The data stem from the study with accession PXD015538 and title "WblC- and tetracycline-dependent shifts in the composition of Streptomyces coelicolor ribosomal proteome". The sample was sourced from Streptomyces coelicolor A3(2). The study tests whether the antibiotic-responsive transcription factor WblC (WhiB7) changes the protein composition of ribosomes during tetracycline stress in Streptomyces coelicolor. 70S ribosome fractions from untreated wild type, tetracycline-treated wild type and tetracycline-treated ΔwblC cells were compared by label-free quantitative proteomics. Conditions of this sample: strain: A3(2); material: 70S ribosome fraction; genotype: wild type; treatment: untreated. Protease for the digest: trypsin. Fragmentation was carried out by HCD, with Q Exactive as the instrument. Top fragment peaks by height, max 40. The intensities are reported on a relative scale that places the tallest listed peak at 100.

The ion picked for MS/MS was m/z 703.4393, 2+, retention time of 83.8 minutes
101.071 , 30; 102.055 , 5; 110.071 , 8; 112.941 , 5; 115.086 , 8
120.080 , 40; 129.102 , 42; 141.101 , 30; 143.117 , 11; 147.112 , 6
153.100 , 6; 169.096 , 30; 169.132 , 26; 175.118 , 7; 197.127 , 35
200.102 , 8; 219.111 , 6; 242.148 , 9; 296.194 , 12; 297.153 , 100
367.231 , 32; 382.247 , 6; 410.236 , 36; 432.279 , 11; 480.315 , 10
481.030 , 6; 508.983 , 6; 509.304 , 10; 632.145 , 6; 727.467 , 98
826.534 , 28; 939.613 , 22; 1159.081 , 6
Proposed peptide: GIPAQLVPVVALTK
Conf.: 90%
Mods: none | Formula: C66H116N16O17 | Calculated mass: 1404.8704 Da | Share of listed intensity explained: 65% | From protein: Secreted solute-binding protein (SCO3667, Q9KYQ3) | Observed mass: 1404.864 Da | Order not shown by the fragments: G1-Q5, P8-V10, A11-T13
Peaks accounted for: 101.07: imm Q; 129.10: y1-18; 143.12: a2; 147.11: y1; 153.10: b2-18; 296.19: internal VPV; 297.15: internal PAQ; 367.23: internal PVVA; 410.24: internal IPAQ; 432.28: y4; 480.32: internal PVVAL; 509.30: internal PAQLV; 727.47: y7; 826.53: y8; 939.61: y9